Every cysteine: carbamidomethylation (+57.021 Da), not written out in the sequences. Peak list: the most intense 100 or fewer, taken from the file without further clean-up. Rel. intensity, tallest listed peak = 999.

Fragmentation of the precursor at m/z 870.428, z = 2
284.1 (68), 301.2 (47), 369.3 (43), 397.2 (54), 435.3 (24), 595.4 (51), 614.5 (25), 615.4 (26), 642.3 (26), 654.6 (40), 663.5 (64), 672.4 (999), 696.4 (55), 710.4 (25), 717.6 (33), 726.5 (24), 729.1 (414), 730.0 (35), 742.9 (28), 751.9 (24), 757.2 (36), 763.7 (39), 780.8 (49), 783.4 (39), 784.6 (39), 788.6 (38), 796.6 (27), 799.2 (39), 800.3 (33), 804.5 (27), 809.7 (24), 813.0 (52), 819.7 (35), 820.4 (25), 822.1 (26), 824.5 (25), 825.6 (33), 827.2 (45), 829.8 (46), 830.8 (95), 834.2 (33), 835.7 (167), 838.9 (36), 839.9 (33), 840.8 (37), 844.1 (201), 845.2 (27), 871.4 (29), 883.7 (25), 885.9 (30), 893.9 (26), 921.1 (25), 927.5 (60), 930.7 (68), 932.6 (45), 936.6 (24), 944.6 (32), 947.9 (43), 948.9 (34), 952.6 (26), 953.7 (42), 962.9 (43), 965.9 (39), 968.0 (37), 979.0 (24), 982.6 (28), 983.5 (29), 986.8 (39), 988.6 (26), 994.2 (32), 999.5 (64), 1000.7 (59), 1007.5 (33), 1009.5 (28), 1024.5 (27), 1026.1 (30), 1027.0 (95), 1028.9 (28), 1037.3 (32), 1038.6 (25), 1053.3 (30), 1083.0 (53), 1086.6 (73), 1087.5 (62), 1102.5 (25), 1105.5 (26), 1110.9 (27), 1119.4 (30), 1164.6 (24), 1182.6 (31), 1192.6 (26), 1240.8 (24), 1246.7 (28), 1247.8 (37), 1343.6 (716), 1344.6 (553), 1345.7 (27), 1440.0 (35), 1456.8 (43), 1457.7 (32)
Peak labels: y3 +LFR = 435.3, y4 +C = 595.4, y5 +T = 696.4, y6 +S = 783.4, y8 +ES = 999.5, y9 +S = 1086.6, y11 +PC = 1343.6, y11++ = 672.4, y12 +L = 1456.8, y12++ = 729.1, a4 = 369.3, y9 isotope = 1087.5, y11 isotope = 1344.6, y12 isotope = 1457.7
Putative IDs: {"VAILPCSESSTCLFR": "very high"}
Modified residues: only the fixed ones | Molecular formula: C74H122N20O24S2 | Theoretical neutral mass: 1738.8382 Da | Share of listed intensity explained: 48% | Bonds covered: 8 of 14 | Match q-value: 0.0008 | Precursor neutral mass: 1738.841 Da | Stretches of unproven order: V1-I3, P5-C6, E8-S9, L13-R15

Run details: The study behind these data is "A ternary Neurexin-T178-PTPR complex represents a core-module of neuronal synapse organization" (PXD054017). The study's record names Mus musculus and Rattus norvegicus. Sample details: material: brain membrane fraction; treatment: affinity purification with anti-RTN4R; method: Orbitrap Elite, CID top10. The proteins had been digested by trypsin. Fragment m/z values are accurate only to about 0.5.